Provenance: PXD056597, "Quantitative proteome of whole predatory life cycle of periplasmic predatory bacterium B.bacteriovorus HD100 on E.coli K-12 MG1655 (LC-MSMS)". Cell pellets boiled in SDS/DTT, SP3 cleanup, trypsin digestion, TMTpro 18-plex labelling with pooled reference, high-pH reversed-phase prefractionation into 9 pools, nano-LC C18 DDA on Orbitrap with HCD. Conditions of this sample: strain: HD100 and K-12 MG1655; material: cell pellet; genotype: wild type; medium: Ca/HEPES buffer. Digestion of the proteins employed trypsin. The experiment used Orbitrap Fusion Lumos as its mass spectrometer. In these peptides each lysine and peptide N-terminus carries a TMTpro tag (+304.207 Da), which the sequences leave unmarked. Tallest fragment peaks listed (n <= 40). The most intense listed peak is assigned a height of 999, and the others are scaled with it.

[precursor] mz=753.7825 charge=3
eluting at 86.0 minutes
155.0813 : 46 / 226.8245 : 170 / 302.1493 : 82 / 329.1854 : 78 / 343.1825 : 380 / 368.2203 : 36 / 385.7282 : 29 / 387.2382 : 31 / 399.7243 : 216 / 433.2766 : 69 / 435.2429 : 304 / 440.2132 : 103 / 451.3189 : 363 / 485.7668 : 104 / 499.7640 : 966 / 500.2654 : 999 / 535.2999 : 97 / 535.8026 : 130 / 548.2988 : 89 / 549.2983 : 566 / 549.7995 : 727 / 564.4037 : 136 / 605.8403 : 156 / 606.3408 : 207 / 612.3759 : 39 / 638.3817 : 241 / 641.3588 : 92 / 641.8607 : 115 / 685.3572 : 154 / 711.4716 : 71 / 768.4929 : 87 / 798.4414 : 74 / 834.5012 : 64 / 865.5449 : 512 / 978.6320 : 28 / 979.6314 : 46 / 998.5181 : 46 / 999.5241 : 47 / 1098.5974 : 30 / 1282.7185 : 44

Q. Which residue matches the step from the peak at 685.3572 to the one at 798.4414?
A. Gap of 113.0842 observed, consistent with residue mass 113.0841 for leucine or isoleucine (L/I).

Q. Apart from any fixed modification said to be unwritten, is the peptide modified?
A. No reportable modification.

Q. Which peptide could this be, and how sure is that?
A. NEHIAEVLALPGFIK
Match confidence: 0.99

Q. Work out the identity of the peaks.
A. int. PG 155.08; int. PGF 302.15; b3 2+ 343.18; b4 2+ 399.72; y5 2+ 433.28; b5 2+ 435.24; y1 451.32; b6 2+ 499.76; b6 2+ isotope 500.27; b2 548.30; b7 2+ 549.30; b7 2+ isotope 549.80; y2 564.40; b8 2+ 605.84; b8 2+ isotope 606.34; b9 2+ 641.36; b9 2+ isotope 641.86; b3 685.36; y3 711.47; y4 768.49; b4 798.44; y5 865.54; y6 978.63; b6 998.52; b6 isotope 999.52

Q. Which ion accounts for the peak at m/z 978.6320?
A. The annotation at m/z 978.6320 is y6, which stands for the last 6 residues (LPGFIK), charge 1+.